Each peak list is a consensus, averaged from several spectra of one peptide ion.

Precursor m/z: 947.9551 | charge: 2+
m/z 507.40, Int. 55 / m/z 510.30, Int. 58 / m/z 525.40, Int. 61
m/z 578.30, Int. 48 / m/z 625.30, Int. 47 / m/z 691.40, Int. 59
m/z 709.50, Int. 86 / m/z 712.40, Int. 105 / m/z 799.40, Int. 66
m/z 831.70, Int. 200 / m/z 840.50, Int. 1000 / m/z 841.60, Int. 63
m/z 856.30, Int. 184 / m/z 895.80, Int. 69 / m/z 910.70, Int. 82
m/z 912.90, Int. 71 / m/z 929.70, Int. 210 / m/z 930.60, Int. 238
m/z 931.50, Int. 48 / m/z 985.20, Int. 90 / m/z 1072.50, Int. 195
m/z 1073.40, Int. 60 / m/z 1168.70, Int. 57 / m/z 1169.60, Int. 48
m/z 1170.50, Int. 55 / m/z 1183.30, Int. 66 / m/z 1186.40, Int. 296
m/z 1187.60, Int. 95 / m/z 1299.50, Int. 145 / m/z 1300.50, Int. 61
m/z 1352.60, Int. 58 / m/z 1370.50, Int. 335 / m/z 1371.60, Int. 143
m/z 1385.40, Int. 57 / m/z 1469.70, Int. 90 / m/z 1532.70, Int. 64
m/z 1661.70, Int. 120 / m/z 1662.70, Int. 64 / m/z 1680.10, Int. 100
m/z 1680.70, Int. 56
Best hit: SQPLVALNSEGSSDFESK
Estimated probability: 99%
Calculated mass: 1893.8956 Da
Explained intensity: 73%
Bonds covered: 14 of 17
From protein: Ubp5-interacting protein ftp105 (ftp105, O13776)
Order taken from the database: S1-Q2, P3-L4, S17-K18
Annotation: [(507.40, "b5-H2O"), (510.30, "y4"), (525.40, "b5"), (578.30, "b6-H2O"), (625.30, "y5"), (691.40, "b7-H2O"), (709.50, "b7"), (712.40, "y6"), (799.40, "y7"), (840.50, "y16²⁺"), (856.30, "y8"), (910.70, "b9"), (985.20, "y9"), (1072.50, "y10"), (1073.40, "y10 isotope"), (1186.40, "y11"), (1187.60, "y11 isotope"), (1299.50, "y12"), (1300.50, "y12 isotope"), (1352.60, "y13-H2O"), (1370.50, "y13"), (1371.60, "y13 isotope"), (1385.40, "b14"), (1469.70, "y14"), (1532.70, "b15"), (1661.70, "b16")]

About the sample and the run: The sample originates from Schizosaccharomyces pombe. Ions fragmented via CID. Expect fragment mass errors of up to 0.5 m/z.